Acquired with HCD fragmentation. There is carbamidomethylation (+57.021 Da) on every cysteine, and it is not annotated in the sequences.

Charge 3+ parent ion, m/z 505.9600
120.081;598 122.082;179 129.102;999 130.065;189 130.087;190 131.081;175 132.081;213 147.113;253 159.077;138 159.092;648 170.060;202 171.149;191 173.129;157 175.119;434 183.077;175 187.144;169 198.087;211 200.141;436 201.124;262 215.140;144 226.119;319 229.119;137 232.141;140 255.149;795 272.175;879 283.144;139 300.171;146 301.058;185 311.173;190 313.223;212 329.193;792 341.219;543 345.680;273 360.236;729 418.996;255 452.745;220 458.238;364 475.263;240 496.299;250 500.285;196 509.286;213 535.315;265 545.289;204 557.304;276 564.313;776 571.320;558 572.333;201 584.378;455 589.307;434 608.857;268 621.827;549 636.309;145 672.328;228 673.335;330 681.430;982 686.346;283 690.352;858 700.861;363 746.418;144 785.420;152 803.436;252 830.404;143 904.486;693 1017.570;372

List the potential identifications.
GKANKITITNDKGR (confidence 0.98)

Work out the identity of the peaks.
y1 at 175.119, y2 at 232.141, y3 at 360.236, y4 at 475.263, y5 at 589.307, y6 at 690.352, y6^2 at 345.680, y7 at 803.436, y8 at 904.486, y8^2 at 452.745, y9 at 1017.570, y9^2 at 509.286, y4-17 at 458.238, y7-18 at 785.420, b3-18^2 at 120.081, p-17^3 at 500.285

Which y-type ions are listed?
y1, y2, y3, y4, y5, y6, y7, y8 and y9.